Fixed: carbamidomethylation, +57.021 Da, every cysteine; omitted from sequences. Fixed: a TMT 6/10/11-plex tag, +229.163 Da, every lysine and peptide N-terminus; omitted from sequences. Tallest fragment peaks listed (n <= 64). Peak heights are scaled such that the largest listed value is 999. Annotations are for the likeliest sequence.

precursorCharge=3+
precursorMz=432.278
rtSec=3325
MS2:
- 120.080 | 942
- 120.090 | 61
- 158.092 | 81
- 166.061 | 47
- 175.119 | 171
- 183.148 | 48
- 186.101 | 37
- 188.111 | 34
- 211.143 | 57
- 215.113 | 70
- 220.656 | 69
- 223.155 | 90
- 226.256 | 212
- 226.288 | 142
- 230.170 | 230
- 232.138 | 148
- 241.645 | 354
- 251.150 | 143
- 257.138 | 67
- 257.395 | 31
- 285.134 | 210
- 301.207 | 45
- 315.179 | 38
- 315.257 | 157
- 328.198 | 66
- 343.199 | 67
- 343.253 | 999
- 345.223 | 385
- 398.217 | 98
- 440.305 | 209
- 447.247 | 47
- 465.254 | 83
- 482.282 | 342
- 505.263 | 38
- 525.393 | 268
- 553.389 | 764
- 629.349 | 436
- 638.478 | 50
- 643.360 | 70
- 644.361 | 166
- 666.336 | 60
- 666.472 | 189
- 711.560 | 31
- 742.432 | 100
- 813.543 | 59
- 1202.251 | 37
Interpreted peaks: y1 +R at 175.119, y2 +G at 232.138, y3 +L at 345.223, y4 +H at 482.282, y4++ at 241.645, y5 +F at 629.349, y5++ at 315.179, y6 +I at 742.432, b1 +L at 343.253, b2 +P at 440.305, b3 +L at 553.389, b4 +I at 666.472, b5 +F at 813.543, y1-NH3 at 158.092, y2-NH3 at 215.113, y3-NH3 at 328.198, y4-NH3 at 465.254, a1 at 315.257, a3 at 525.393, a4 at 638.478, int(PL-CO) at 183.148, int(PL) at 211.143, int(HL-CO) at 223.155, int(HL) at 251.150, int(FH-CO) at 257.138, int(FH) at 285.134, int(IFH) at 398.217, imm F at 120.080, intact tag at 230.170
Candidates: {"LPLIFHLGR": 0.99}
Modifications: only the fixed ones | Molecular formula: C60[13C]4H104N15[15N]O12 | Calculated monoisotopic mass: 1293.8124 Da | Cleavages seen: 8 of 8 | Protein's organism: Homo sapiens | Stretches of unproven order: none

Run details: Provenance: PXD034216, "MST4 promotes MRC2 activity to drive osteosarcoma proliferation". Origin (species): Homo sapiens. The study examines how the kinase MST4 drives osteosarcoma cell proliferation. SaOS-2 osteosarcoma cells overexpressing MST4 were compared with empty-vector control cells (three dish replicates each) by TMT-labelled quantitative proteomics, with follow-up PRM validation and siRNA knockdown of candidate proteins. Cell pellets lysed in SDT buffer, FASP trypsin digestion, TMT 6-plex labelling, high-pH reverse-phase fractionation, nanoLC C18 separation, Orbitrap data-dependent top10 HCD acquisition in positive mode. Conditions of this sample: strain: SaOS-2; material: osteosarcoma cells; tmt mix: MST4 overexpression and empty vector control, three replicates each. Digestion of the proteins employed trypsin. Spectra were acquired by HCD fragmentation; the instrument was Orbitrap Fusion.